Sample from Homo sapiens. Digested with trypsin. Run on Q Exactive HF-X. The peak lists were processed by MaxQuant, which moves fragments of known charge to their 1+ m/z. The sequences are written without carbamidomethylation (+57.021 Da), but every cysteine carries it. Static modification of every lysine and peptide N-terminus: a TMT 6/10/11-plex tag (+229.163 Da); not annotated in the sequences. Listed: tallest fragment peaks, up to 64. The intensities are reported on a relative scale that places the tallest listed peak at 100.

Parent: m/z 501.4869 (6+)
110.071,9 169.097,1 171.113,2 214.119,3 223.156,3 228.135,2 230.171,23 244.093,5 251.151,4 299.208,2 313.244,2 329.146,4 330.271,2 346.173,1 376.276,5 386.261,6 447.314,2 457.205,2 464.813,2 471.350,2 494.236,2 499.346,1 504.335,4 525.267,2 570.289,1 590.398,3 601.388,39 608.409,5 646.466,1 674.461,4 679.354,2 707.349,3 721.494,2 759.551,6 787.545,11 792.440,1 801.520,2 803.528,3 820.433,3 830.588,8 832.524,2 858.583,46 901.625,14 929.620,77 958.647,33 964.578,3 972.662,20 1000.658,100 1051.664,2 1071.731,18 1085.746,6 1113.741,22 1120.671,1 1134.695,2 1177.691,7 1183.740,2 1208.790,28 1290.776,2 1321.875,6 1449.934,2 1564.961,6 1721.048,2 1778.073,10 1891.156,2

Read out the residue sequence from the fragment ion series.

Since the precursor at m/z 501.4869 has charge 6+, its neutral mass is 3002.878 Da.

For the y series, read from the C-terminus and start from water plus a proton (19.018):
y1 376.276: +357.258 = K(+229.16)
y2 447.314: +71.038 = A
y3 504.335: +57.021 = G
y4 601.388: +97.053 = P
y5 958.647: +357.259 = K(+229.16)
y6 1071.731: +113.084 = L/I
y7 1208.790: +137.059 = H
y8 1321.875: +113.085 = L/I
y9 1449.934: +128.059 = Q
y10 1564.961: +115.027 = D
y(n) 1721.048: +156.087 = perhaps R, or G + V (order unknown)
y(n) 1778.073: +57.025 = G
y(n) 1891.156: +113.083 = L/I
Last y -> MH+ (whole peptide): 1112.73 = residues not identified by this step

Take a proton (1.007) as the start and read the b series from the N-terminus:
b2 674.461: +673.454 = perhaps K(+229.16) + S, after taking off the terminal +229.16 (order unknown)
b3 787.545: +113.084 = L/I
b4 858.583: +71.038 = A
b5 929.620: +71.037 = A
b6 1000.658: +71.038 = A
b7 1113.741: +113.083 = L/I

The steps fix <673.454>LAAALLG<156.087>DQLHLKPGAK, where a mass stands for residues that they leave open. L = Leu or Ile.

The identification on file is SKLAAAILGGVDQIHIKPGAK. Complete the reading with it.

673.454: (+229.16)-SK(+229.16), 673.453 by calculation
156.087: GV, 156.090 by calculation
Total: 3002.878 Da calculated, 3002.878 Da from the precursor.

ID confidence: 0.99
Assigned peaks: {"y1": 376.276, "y2": 447.314, "y3": 504.335, "y4": 601.388, "y5": 958.647, "y6": 1071.731, "y7": 1208.790, "y8": 1321.875, "y9": 1449.934, "y10": 1564.961, "y11++": 832.524, "y12": 1721.048, "y13": 1778.073, "y14": 1891.156, "b2": 674.461, "b3": 787.545, "b4": 858.583, "b5": 929.620, "b6": 1000.658, "b7": 1113.741, "a2": 646.466, "a3": 759.551, "a4": 830.588, "a5": 901.625, "a6": 972.662, "a7": 1085.746, "LG internal": 171.113, "AAA internal": 214.119, "IH-CO internal": 223.156, "LGG internal": 228.135, "DQ internal": 244.093, "IH internal": 251.151, "GGVD internal": 329.146, "KL internal": 471.350, "DQIH internal": 494.236, "HIK internal": 608.409, "IHIK internal": 721.494, "H immonium": 110.071, "tag ion": 230.171}